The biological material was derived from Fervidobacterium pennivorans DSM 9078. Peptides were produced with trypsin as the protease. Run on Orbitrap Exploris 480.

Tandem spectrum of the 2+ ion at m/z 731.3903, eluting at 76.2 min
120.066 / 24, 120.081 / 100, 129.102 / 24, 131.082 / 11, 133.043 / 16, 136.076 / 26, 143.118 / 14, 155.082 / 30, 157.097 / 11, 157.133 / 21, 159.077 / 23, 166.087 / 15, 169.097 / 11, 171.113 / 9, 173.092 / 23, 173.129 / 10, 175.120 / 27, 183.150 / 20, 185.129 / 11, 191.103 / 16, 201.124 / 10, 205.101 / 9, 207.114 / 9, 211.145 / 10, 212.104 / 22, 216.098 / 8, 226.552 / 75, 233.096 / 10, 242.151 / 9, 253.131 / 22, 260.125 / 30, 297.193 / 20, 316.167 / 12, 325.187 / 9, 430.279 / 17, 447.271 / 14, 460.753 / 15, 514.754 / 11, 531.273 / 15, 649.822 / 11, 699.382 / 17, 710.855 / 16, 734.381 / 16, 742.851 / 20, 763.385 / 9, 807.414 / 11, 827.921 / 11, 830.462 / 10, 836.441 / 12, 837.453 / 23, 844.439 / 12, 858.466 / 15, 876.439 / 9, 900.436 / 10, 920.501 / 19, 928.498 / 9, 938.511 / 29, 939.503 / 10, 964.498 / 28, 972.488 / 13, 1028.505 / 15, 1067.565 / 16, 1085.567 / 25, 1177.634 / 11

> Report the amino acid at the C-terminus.
T, that is, threonine.

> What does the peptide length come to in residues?
Residue count: 13.

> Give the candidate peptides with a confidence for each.
LPVHINYTFVSAT
Conf.: 99%

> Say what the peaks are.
{"y1": 120.066, "y2": 191.103, "b2": 211.145, "b4": 447.271, "b7": 837.453, "b8": 938.511, "b9": 1085.567, "y2-18": 173.092, "y3-18": 260.125, "b8-18": 920.501, "b8-18^2+": 460.753, "b9-18": 1067.565, "a2": 183.150, "imm(F)": 120.081, "imm(Y)": 136.076}

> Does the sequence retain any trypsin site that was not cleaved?
No missed sites.

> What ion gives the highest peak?
m/z 120.081 represents imm(F), namely the immonium ion of phenylalanine.